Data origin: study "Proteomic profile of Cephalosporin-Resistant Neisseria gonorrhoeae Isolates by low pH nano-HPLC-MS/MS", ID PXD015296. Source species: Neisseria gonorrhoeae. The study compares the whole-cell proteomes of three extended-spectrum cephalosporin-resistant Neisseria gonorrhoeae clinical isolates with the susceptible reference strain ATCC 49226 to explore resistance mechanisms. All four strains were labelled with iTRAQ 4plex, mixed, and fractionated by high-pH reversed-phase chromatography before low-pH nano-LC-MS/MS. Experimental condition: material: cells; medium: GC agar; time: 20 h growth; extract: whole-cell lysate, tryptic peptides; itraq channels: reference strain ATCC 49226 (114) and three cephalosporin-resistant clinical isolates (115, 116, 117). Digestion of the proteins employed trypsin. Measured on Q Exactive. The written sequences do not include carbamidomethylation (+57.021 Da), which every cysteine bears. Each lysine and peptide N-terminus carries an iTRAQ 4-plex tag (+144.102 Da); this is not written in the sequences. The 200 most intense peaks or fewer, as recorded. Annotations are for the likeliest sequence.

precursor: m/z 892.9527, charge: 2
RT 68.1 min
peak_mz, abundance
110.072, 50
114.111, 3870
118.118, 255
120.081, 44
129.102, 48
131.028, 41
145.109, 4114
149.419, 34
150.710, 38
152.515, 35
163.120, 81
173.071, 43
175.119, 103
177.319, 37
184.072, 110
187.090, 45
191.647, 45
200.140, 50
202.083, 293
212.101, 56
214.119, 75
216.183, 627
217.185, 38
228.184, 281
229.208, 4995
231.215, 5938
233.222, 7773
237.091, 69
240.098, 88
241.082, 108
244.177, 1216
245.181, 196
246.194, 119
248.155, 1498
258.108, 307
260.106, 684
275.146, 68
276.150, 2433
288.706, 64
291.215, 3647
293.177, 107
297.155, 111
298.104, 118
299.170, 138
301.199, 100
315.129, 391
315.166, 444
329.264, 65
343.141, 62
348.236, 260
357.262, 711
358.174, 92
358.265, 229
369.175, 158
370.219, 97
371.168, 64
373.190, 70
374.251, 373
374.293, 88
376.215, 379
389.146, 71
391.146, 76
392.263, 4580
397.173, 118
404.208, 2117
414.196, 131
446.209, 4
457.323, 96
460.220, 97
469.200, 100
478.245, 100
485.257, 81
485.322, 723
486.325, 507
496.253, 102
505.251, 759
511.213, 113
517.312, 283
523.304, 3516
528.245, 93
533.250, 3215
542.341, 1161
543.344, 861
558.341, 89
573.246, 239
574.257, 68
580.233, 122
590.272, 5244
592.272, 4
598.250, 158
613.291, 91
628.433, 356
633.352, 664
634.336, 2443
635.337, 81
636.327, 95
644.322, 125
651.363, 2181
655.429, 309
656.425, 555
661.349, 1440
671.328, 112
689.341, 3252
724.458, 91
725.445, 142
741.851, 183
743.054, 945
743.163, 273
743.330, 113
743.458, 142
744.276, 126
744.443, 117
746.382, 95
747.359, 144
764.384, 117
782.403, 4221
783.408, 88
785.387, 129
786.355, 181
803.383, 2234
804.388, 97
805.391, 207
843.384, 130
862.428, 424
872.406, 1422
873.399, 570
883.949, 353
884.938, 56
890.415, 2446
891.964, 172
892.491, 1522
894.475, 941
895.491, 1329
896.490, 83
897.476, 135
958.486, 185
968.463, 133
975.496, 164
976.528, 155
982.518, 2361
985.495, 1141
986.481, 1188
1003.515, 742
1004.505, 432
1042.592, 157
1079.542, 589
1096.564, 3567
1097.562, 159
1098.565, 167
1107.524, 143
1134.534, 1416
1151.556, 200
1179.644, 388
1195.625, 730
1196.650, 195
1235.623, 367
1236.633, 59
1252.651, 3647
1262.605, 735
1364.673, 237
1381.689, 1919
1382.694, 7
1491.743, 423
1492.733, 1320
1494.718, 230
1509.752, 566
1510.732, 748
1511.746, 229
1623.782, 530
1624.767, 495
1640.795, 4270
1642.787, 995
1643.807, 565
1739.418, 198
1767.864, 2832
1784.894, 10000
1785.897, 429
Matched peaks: [(291.215, "y_1"), (392.263, "y_2"), (523.304, "y_3"), (651.363, "y_4"), (782.403, "y_5"), (895.491, "y_6"), (982.518, "y_7"), (1096.564, "y_8"), (1195.625, "y_9"), (1252.651, "y_10"), (1381.689, "y_11"), (1509.752, "y_12"), (276.150, "b_1"), (404.208, "b_2"), (533.250, "b_3"), (590.272, "b_4"), (689.341, "b_5"), (803.383, "b_6"), (890.415, "b_7"), (1134.534, "b_9"), (1262.605, "b_10"), (374.251, "y_2-H2O"), (633.352, "y_4-H2O"), (634.336, "y_4-NH3"), (764.384, "y_5-H2O"), (1079.542, "y_8-NH3"), (1235.623, "y_10-NH3"), (1364.673, "y_11-NH3"), (1491.743, "y_12-H2O"), (1492.733, "y_12-NH3"), (746.382, "y_12-H2O^2+"), (573.246, "b_4-NH3"), (671.328, "b_5-H2O"), (786.355, "b_6-NH3"), (872.406, "b_7-H2O"), (985.495, "b_8-H2O"), (986.481, "b_8-NH3"), (248.155, "a_1"), (376.215, "a_2"), (505.251, "a_3"), (661.349, "a_5"), (883.949, "p-H2O^2+"), (1784.894, "p"), (184.072, "internal-NS-H2O"), (202.083, "internal-NS"), (214.119, "internal-VN"), (240.098, "internal-QE-H2O"), (258.108, "internal-QE"), (260.106, "internal-MQ"), (297.155, "internal-NSL-H2O"), (315.129, "internal-QEG"), (315.166, "internal-NSL"), (358.174, "internal-GVNS"), (373.190, "internal-LMQ"), (391.146, "internal-MQM"), (414.196, "internal-QEGV"), (446.209, "internal-NSLM"), (460.220, "internal-SLMQ"), (145.109, "cleaved tag"), (114.111, "reporter"), (635.337, "y_4-NH3 M+1"), (783.408, "y_5 M+1"), (804.388, "b_6 M+1"), (896.490, "y_6 M+1"), (1097.562, "y_8 M+1"), (1098.565, "y_8 M+2"), (1236.633, "y_10-NH3 M+1"), (1382.694, "y_11 M+1"), (1785.897, "p M+1")]
Candidate sequences:
* MQEGVNSLMQMTK, 0.99
Modified residues: only the fixed ones; Formula: C68[13C]6H129N19[15N]2O23S3; Calculated monoisotopic mass: 1783.8874 Da; Precursor error: +1.9 ppm; Explained intensity: 64%; Bond coverage: 12 of 12; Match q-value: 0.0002